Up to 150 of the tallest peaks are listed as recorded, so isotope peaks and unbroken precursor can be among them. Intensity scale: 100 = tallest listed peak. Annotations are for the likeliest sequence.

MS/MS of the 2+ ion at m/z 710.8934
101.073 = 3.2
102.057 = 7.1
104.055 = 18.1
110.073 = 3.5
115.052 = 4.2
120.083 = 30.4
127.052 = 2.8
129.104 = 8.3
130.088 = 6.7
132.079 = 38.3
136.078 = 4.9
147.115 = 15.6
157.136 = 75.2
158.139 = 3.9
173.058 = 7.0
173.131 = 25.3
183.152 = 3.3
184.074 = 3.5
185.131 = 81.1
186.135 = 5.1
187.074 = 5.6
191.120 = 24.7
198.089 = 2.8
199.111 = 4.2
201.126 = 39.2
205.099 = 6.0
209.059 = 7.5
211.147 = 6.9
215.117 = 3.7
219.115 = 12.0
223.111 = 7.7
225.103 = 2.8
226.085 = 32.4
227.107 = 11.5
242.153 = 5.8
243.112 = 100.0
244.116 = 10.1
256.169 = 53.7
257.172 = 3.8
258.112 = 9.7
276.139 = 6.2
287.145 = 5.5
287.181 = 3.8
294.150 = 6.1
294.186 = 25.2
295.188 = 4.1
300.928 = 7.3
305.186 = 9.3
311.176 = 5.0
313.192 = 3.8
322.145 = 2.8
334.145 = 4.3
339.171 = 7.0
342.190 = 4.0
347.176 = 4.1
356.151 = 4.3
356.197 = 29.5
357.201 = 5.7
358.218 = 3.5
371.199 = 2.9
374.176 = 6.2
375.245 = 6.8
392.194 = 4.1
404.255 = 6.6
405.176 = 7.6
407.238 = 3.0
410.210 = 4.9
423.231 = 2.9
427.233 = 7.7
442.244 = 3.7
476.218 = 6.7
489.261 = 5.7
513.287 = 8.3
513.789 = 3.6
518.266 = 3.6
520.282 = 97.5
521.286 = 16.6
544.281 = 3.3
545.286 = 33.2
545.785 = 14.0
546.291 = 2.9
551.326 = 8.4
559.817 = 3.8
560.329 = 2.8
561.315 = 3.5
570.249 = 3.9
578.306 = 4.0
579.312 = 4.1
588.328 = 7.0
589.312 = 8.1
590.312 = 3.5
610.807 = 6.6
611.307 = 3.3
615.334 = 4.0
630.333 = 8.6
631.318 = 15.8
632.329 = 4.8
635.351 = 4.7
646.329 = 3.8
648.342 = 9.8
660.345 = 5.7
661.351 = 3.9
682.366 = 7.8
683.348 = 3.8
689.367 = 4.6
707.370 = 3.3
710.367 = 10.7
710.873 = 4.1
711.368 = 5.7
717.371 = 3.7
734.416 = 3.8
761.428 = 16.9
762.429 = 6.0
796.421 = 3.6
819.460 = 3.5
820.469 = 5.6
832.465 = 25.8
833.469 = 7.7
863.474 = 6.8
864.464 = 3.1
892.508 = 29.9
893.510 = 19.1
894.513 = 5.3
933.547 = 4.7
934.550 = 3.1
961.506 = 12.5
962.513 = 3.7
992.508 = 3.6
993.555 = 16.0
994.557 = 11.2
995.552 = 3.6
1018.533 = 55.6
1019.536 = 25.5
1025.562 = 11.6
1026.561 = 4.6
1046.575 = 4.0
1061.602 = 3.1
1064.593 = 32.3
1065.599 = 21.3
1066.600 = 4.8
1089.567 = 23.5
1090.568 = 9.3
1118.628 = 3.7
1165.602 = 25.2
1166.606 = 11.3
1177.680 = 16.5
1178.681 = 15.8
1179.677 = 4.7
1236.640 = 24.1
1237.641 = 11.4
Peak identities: 101.073 immonium Q, 102.057 immonium E, 120.083 immonium F, 129.104 y1-H2O, 130.088 y1-NH3, 147.115 y1, 157.136 a2, 158.139 a2 isotope, 185.131 b2, 186.135 b2 isotope, 187.074 internal-GE, 191.120 internal-AF-CO, 199.111 internal-PE-CO, 205.099 internal-FG, 219.115 internal-AF, 227.107 internal-PE, 242.153 internal-LQ, 256.169 b3, 257.172 b3 isotope, 258.112 internal-GEA, 276.139 internal-AFG, 294.186 y2, 295.188 y2 isotope, 313.192 internal-ALQ, 334.145 internal-FGE, 371.199 internal-GEAL, 374.176 internal-PEF, 423.231 y3, 520.282 y4, 521.286 y4 isotope, 630.333 y5-H2O, 631.318 y5-NH3, 648.342 y5, 660.345 b7, 661.351 b7 isotope, 761.428 y6, 762.429 y6 isotope, 832.465 y7, 833.469 y7 isotope, 961.506 y8, 962.513 y8 isotope, 1018.533 y9, 1019.536 y9 isotope, 1165.602 y10, 1166.606 y10 isotope, 1236.640 y11, 1237.641 y11 isotope
Candidate sequences:
1. AIAFGEALQPEFK, probability 0.90
PTMs: none | Theoretical neutral mass: 1419.7398 Da | Bond coverage: 11 of 12 | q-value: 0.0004 | Neutral mass: 1419.772 Da | Order taken from the database: A1-I2

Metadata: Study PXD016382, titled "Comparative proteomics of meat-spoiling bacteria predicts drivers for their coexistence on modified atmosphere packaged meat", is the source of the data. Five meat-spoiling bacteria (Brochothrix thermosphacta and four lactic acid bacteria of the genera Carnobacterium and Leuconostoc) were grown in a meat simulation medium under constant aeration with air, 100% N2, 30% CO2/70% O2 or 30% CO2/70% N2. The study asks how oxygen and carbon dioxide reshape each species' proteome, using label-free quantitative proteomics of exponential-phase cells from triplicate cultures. Sample conditions: material: bacterial cells; medium: meat simulation medium; time: exponential growth phase. Peptides were generated by digestion with trypsin. Instrument used: Q Exactive HF-X. Fragmentation used: HCD.